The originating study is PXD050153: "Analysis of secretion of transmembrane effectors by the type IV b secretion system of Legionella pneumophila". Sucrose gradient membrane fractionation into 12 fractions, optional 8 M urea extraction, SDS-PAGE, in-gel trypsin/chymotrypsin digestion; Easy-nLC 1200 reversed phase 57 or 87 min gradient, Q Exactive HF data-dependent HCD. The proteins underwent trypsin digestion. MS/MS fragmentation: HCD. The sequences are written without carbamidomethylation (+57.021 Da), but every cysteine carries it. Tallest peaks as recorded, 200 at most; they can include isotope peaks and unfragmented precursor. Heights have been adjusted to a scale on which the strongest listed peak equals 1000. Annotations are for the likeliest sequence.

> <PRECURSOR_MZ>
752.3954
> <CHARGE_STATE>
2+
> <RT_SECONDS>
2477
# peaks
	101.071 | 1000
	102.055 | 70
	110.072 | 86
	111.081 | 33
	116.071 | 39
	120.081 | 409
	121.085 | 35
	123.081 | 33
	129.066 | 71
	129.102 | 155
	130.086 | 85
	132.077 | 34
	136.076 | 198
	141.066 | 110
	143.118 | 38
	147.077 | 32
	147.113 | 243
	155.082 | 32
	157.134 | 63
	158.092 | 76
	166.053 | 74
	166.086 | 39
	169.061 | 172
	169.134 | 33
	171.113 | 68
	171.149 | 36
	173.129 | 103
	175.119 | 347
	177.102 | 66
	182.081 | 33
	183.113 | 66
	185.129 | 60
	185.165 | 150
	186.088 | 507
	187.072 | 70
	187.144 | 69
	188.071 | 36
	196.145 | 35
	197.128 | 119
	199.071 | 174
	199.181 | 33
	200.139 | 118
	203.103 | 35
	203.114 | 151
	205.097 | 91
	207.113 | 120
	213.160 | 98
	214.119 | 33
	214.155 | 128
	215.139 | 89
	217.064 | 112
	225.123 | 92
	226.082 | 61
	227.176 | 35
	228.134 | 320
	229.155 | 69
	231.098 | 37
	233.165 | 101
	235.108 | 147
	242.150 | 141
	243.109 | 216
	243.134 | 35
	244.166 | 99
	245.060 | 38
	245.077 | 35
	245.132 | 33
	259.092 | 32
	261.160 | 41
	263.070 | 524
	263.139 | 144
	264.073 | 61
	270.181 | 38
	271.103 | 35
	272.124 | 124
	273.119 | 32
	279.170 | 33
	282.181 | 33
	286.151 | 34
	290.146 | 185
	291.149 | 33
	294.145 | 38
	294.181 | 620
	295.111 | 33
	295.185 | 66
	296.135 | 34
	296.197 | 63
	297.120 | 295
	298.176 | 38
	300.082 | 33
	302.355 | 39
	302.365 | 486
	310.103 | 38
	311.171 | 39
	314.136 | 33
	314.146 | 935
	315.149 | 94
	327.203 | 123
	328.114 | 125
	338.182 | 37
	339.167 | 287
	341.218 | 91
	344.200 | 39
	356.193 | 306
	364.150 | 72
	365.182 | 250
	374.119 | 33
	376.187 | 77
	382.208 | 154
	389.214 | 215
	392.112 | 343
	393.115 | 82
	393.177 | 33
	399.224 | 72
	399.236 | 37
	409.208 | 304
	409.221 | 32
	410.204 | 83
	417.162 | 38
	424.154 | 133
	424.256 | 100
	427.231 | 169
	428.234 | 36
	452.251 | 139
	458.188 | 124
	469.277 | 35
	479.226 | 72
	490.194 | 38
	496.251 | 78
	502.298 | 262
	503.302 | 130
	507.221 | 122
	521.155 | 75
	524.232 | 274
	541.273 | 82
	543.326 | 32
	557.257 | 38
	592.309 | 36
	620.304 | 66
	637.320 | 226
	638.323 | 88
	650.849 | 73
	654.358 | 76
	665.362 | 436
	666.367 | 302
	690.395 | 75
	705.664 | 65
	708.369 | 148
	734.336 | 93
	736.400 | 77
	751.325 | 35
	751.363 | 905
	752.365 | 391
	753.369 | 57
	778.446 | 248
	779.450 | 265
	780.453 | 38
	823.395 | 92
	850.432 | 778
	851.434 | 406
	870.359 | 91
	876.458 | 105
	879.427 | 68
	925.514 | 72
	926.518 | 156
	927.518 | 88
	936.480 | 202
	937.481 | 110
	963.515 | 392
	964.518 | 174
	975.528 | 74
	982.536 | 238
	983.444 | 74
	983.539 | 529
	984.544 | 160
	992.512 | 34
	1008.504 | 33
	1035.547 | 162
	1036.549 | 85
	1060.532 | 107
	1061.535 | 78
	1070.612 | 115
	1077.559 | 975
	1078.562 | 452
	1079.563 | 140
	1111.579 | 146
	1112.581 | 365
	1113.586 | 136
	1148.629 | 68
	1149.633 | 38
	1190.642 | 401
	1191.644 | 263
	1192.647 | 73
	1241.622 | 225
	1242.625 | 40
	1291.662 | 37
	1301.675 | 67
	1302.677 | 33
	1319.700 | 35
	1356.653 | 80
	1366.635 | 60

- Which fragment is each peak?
  147.113: y1, 294.181: y2, 409.208: y3, 524.232: y4, 637.320: y5, 376.187: y6++, 850.432: y7, 963.515: y8, 1077.559: y9, 1190.642: y10, 186.088: b2, 314.146: b3, 427.231: b4, 541.273: b5, 654.358: b6, 129.102: y1-H2O, 130.086: y1-NH3, 734.336: y6-NH3, 1060.532: y9-NH3, 1301.675: y11-NH3, 650.849: y11-H2O++, 708.369: y12-NH3++, 169.061: b2-NH3, 296.135: b3-H2O, 297.120: b3-NH3, 409.221: b4-H2O, 410.204: b4-NH3, 736.400: b7-NH3, 158.092: a2, 286.151: a3, 399.236: a4, 327.203: int NLV, 341.218: int LNL, 356.193: int NQL, 458.188: int NLDD, 469.277: int QLNL, 101.071: imm Q, 120.081: imm F, 121.085: imm F 13C, 295.185: y2 13C, 315.149: b3 13C, 428.234: b4 13C, 638.323: y5 13C, 851.434: y7 13C, 964.518: y8 13C, 1061.535: y9-NH3 13C, 1078.562: y9 13C, 1079.563: y9 13C2, 1191.644: y10 13C, 1192.647: y10 13C2, 1302.677: y11-NH3 13C

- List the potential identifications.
  ANQLNLVNLDDFK, probability 99%
Probable second peptide in the scan: M(+15.99)DEEGFIYLVDR, charge 2, m/z 751.85; its peaks: 175.119: y1, 263.070: b2, 290.146: y2, 389.214: y3, 392.112: b3, 502.298: y4, 521.155: b4, 665.362: y5, 778.446: y6, 925.514: y7, 982.536: y8, 1111.579: y9